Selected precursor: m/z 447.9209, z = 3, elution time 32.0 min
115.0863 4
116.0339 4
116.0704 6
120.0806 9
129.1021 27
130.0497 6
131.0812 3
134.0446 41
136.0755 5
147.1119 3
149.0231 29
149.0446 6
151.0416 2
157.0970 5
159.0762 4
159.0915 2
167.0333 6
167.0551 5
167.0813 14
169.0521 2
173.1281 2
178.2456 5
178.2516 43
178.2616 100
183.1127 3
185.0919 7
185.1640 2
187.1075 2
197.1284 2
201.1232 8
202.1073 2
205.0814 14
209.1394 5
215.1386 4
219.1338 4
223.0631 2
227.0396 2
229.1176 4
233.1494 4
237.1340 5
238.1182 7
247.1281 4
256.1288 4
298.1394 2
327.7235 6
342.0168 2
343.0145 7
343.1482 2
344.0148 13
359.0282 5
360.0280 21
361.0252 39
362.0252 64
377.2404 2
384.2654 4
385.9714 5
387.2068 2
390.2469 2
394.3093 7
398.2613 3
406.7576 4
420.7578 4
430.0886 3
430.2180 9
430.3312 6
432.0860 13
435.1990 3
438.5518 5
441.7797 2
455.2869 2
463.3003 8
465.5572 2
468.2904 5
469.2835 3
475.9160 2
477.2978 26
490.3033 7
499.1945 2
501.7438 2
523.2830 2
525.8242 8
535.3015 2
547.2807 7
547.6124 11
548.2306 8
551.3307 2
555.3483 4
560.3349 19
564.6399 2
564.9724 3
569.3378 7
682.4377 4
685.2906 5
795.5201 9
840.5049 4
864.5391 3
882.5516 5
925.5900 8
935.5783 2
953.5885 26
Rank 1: GGAKRVIISAPSAD
Match confidence: firm, 99%
Formula: C57H100N18O19 | Error: -0.3 ppm | Bonds covered: 7 of 13 | From protein: Glyceraldehyde-3-phosphate dehydrogenase (GAPDH, P04406) | Location: 114-127 | Protein's organism: Homo sapiens | Measured neutral mass: 1340.741 Da | Order not shown by the fragments: G1-I7
Peak annotations: 116.0339: y1-H2O, 134.0446: y1, 205.0814: y2, 238.1182: int. SAP-H2O, 256.1288: int. SAP, 398.2613: b8^2, 441.7797: b9^2, 468.2904: b10-H2O^2, 477.2978: b10^2, 525.8242: b11^2, 560.3349: b12-H2O^2, 569.3378: b12^2, 682.4377: b7, 795.5201: b8, 864.5391: b9-H2O, 882.5516: b9, 925.5900: a10, 935.5783: b10-H2O, 953.5885: b10

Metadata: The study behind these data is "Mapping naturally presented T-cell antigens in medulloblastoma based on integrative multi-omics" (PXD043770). The sample was sourced from Homo sapiens. Experimental condition: material: brain tumor tissue; clinical group: medulloblastoma; extract: HLA class II immunoprecipitation (Tü39 and L243). Digestion enzyme: none used. Spectra were recorded on Orbitrap Fusion Lumos using HCD fragmentation.